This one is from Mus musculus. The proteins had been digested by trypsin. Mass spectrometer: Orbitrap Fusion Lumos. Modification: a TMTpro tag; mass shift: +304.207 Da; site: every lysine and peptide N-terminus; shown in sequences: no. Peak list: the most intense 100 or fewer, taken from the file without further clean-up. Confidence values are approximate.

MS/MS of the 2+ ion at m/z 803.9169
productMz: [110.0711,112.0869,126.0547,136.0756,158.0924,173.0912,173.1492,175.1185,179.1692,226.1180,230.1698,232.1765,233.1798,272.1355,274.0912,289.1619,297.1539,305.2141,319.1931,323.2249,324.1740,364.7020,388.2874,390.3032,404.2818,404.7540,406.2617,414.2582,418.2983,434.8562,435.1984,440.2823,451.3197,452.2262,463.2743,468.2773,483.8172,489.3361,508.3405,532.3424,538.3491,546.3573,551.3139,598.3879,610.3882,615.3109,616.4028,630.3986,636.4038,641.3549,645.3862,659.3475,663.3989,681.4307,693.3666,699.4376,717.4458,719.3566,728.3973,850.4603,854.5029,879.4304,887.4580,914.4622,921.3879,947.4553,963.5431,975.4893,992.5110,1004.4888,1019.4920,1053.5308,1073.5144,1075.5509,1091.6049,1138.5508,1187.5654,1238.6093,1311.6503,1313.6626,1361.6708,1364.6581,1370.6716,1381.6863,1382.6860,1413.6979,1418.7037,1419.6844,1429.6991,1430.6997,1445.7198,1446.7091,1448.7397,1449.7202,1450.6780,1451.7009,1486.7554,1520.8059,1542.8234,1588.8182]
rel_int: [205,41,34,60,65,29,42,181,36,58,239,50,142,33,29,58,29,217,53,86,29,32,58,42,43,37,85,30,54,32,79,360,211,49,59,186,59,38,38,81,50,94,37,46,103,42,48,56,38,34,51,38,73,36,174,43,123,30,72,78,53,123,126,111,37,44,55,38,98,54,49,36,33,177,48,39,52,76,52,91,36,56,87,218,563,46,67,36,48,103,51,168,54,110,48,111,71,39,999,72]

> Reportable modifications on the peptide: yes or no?
Yes. What should be reported: oxidation on M2.

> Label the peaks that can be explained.
112.0869 immonium R-NH3, 136.0756 immonium Y, 158.0924 y1-NH3, 175.1185 y1, 272.1355 y3-NH3, 289.1619 y3, 305.2141 cleaved tag, 435.1984 y4-NH3, 440.2823 a1, 452.2262 y4, 468.2773 b1, 551.3139 b2-CH4SO, 615.3109 b2, 693.3666 y6, 728.3973 b3, 850.4603 b5-CH4SO, 879.4304 y8, 914.4622 b5, 963.5431 b6-CH4SO, 975.4893 y9-NH3, 992.5110 y9, 1075.5509 y10-CH4SO, 1091.6049 b7-CH4SO

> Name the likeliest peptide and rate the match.
YM(+15.99)IGEIQYGGR
Confidence: firm, 99%
Not ruled out: none close

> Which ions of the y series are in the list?
y1, y3, y4, y6, y8 and y9.

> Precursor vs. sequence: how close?
Theory gives m/z 803.9146; the error is then +2.9 ppm.